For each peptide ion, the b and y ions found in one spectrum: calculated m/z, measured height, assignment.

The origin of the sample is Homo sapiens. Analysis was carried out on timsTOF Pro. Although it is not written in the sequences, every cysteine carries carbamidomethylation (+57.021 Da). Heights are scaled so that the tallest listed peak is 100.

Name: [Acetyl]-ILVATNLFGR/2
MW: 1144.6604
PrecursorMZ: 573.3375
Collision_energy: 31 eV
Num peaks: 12
232.14 13 y(2)
269.19 39 b(2)
368.25 36 b(3)
379.21 36 y(3)
439.29 42 b(4)
492.29 18 y(4)
606.34 41 y(5)
654.38 37 b(6)
707.38 72 y(6)
778.42 100 y(7)
877.49 75 y(8)
990.57 29 y(9)

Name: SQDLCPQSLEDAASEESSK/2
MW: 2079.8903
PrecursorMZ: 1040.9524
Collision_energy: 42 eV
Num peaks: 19
234.14 67 y(2)
321.18 46 y(3)
331.12 46 b(3)
444.21 40 b(4)
450.22 82 y(4)
579.26 33 y(5)
604.24 100 b(5)
666.29 49 y(6)
701.29 59 b(6)
737.33 26 y(7)
808.37 11 y(8)
829.35 20 b(7)
916.38 22 b(8)
923.40 21 y(9)
1029.47 26 b(9)
1052.44 20 y(10)
1165.52 11 y(11)
1252.55 42 y(12)
1477.67 31 y(14)

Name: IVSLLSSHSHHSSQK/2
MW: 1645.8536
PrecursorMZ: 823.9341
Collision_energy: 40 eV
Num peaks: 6
300.19 86 b(3)
413.28 63 b(4)
586.29 100 y(5)
723.35 52 y(6)
810.39 59 y(7)
947.44 30 y(8)

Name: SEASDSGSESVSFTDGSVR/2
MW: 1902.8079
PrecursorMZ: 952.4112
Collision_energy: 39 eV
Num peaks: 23
274.19 73 y(2)
288.12 86 b(3)
375.15 69 b(4)
418.24 67 y(4)
490.18 65 b(5)
533.27 47 y(5)
577.21 16 b(6)
634.23 57 b(7)
634.32 65 y(6)
721.26 30 b(8)
781.38 53 y(7)
850.31 27 b(9)
868.42 94 y(8)
937.34 12 b(10)
967.48 34 y(9)
1036.41 100 b(11)
1054.52 83 y(10)
1183.56 43 y(11)
1270.59 23 y(12)
1327.61 47 y(13)
1414.64 55 y(14)
1529.67 51 y(15)
1543.60 26 b(16)

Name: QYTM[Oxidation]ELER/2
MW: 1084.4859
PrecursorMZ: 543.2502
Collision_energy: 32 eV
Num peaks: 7
304.16 46 y(2)
393.18 24 b(3)
417.25 41 y(3)
546.29 52 y(4)
693.32 100 y(5)
794.37 44 y(6)
957.43 26 y(7)

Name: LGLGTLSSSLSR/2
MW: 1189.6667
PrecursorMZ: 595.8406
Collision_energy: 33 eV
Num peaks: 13
284.20 63 b(3)
341.22 31 b(4)
375.24 36 y(3)
442.27 11 b(5)
462.27 60 y(4)
549.30 61 y(5)
555.35 49 b(6)
636.33 100 y(6)
729.41 9 b(8)
749.42 64 y(7)
850.46 23 y(8)
907.48 77 y(9)
1077.59 10 y(11)